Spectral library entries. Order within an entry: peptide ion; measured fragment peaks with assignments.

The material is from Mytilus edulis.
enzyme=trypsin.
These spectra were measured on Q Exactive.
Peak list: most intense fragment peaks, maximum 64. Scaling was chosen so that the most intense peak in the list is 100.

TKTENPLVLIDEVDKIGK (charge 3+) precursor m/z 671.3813
<peaks>
147.1123/17.3% = y1
173.1269/8.1%
175.1183/23.5%
183.1487/11.3% = internal-PL-CO
186.1230/7.5% = y2-H2O
199.1804/18.4%
201.1227/22.2% = internal-ID-CO
204.1333/18.7% = y2
211.1432/9.7% = internal-PL
226.1185/10.5%
229.1168/18.4% = internal-ID
230.1489/18.9% = b2
244.1273/22.4% = internal-DK
245.0751/19.3% = internal-DE
249.1588/19.8%
277.1537/7.5%
310.2125/8.3% = internal-PLV
317.2180/8.5% = y3
325.1879/7.9% = internal-NPL
336.1718/31.1% = b6++
342.2013/7.5% = internal-LID
345.1385/7.1% = internal-TEN
378.7143/9.6%
392.7119/20.2% = b7++
445.3112/28.2% = y4
472.2388/8.5% = internal-EVDK
556.2697/8.8% = b5-H2O
557.2584/20.2% = b5-NH3
560.3365/30.2% = y5
565.3276/10.9% = y10++
574.2816/73.6% = b5
621.8488/8.3%
622.3406/22.0%
642.3470/8.6%
652.3322/16.5%
654.3297/9.7%
659.4031/23.5% = y6
682.3498/8.1%
700.3501/41.5%
764.3974/8.2%
766.4094/7.9% = b7-H2O
778.4415/8.1%
784.4162/55.7% = b7
788.4476/30.1% = y7
813.4323/21.0%
832.4246/10.7%
849.4055/7.8%
861.4154/7.6%
862.4006/9.9%
865.4696/15.8% = b8-H2O
880.4313/21.8%
883.4867/92.1% = b8
888.4671/9.0%
903.4747/100.0% = y8
926.5117/18.3%
979.5328/8.1% = b9-NH3
993.5049/9.7%
994.5306/7.3%
996.5677/46.8% = b9
1016.5529/77.4% = y9
1064.5486/25.0%
1129.6520/48.3% = y10
1130.6383/36.6%
1228.7155/32.4% = y11
</peaks>
Assignment confidence: 0.99

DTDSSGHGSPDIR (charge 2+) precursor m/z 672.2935
<peaks>
97.4986/2.1%
106.4851/2.0%
110.0709/15.1% = imm H
129.1020/14.7%
130.0860/2.1%
144.0653/2.4%
147.1126/3.3%
167.0921/2.3%
175.1190/17.6% = y1
189.0856/6.4% = a2
199.0707/7.8% = b2-H2O
217.0815/3.8% = b2
243.1095/2.0%
244.1652/4.3%
271.1758/3.3% = y2-NH3
282.1192/2.2% = internal-SGH
288.2021/100.0% = y2
314.0968/2.2% = b3-H2O
327.2031/2.4%
332.1082/3.5% = b3
348.1660/1.9%
391.1988/9.7% = y7++
464.1251/2.2%
494.1960/3.1%
500.2819/4.3% = y4
506.7401/3.1% = y10++
507.2389/3.3% = y10++ 13C
531.1024/2.4%
534.2439/3.0%
537.2223/2.3%
550.2900/3.9%
557.3018/4.3%
568.3026/20.1%
587.3102/3.7% = y5
612.3244/8.7%
644.3362/26.4% = y6
645.3318/10.1%
655.3054/3.3%
658.3664/2.6%
693.3625/2.9%
700.2442/4.6% = b7
757.2717/3.3% = b8
781.3918/3.2% = y7
826.2938/3.0% = b9-H2O
838.4073/8.9% = y8
844.2988/4.6% = b9
888.4136/3.1%
925.4394/10.0% = y9
1012.4982/7.8% = y10
1013.4833/3.3%
1038.3772/2.6% = b11-H2O
1056.3905/17.2% = b11
</peaks>
Assignment confidence: 0.99

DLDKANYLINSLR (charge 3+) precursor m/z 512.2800
<peaks>
110.0714/13.5%
119.0492/3.4%
120.0806/38.1%
129.0657/3.9%
129.1021/33.3%
130.0862/5.6%
136.0754/55.6% = imm Y
141.1018/3.5%
147.1126/7.2%
158.0913/5.9% = y1-NH3
173.1286/5.7%
175.1186/25.6% = y1
183.1122/4.0%
199.1799/5.1%
201.1230/35.6% = a2
226.1181/7.7%
227.1018/5.0%
228.1339/4.8% = internal-IN
229.1181/6.0% = b2
233.1641/19.1%
244.1292/7.2% = internal-DK
250.1176/3.8%
251.1491/3.7%
261.1590/9.1%
271.1758/5.2% = y2-NH3
288.2018/4.4% = y2
297.1556/7.9%
315.1659/8.1% = internal-DKA
349.1502/6.0% = internal-ANY
358.2075/5.3% = y3-NH3
375.2345/14.7% = y3
391.1977/3.2% = internal-NYL
396.6953/3.2%
422.2393/4.2%
454.2361/3.7%
471.2685/3.5% = y4-H2O
472.2489/16.0%
489.2770/82.0% = y4
500.2511/5.0%
525.2676/8.8% = b5-H2O
543.2763/7.0% = b5
564.2773/4.7%
575.2433/5.2%
583.2926/12.7%
585.3363/7.4% = y5-NH3
592.2706/4.8%
602.3607/100.0% = y5
640.8081/9.3%
648.3348/11.1%
649.3373/13.4%
657.3190/25.6% = b6
688.3263/3.4%
690.3408/12.8%
699.4141/3.5%
715.4479/13.5% = y6
724.2654/7.9%
762.4230/7.7%
775.3625/4.5%
792.3845/5.2% = a7
803.3561/11.0% = b7-NH3
812.4998/3.5%
820.3821/23.5% = b7
933.4592/4.8% = b8
1063.5892/6.0% = y9
</peaks>
Assignment confidence: 0.99

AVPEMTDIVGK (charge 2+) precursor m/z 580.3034
<peaks>
84.0443/13.0% = imm E-H2O
84.0808/22.0% = imm K-NH3
86.0965/74.9% = imm L/I
87.0551/5.4%
88.0392/5.3% = imm D
101.0707/5.5%
102.0546/8.7% = imm E
110.0707/7.3%
120.0803/20.6%
129.1017/26.7% = y1-H2O
130.0856/8.0% = y1-NH3
136.0749/17.5%
143.1172/41.2% = a2
147.1118/12.5% = y1
157.1326/29.4%
171.1117/10.3% = b2
175.1179/11.1%
181.0597/2.9%
185.1275/38.3%
186.1225/7.3% = y2-H2O
197.1277/5.2%
199.1068/25.5%
200.1388/9.2%
204.1336/21.1% = y2
227.1010/24.9%
255.1439/14.1%
262.0838/13.4%
272.1703/12.4%
303.2018/11.0% = y3
348.1203/5.1% = internal-MTD
358.1423/7.1% = internal-PEM
361.1526/14.1%
416.2830/6.0% = y4
419.2389/3.0%
433.2071/3.0%
447.7438/3.2%
461.2041/5.8% = internal-MTDI
495.2496/37.8% = y9++
499.2620/5.3%
516.2905/100.0%
574.2128/21.9% = internal-PEMTD
615.3587/21.9%
617.8476/6.7%
632.3583/12.0% = y6
643.3414/10.7%
674.8662/5.8%
687.2949/8.1% = internal-PEMTDI
698.3935/11.3%
725.3859/8.9%
739.3837/7.4%
762.3943/10.9%
763.3980/36.5% = y7
812.4382/35.2%
874.4238/4.8% = y8-H2O
876.4380/27.9%
887.3934/5.5%
892.4420/20.0% = y8
893.4341/7.7%
911.5067/23.0%
975.5063/14.5%
976.4942/4.8%
982.5370/6.5%
989.4877/10.5% = y9
1046.5256/5.4%
</peaks>
Assignment confidence: 0.99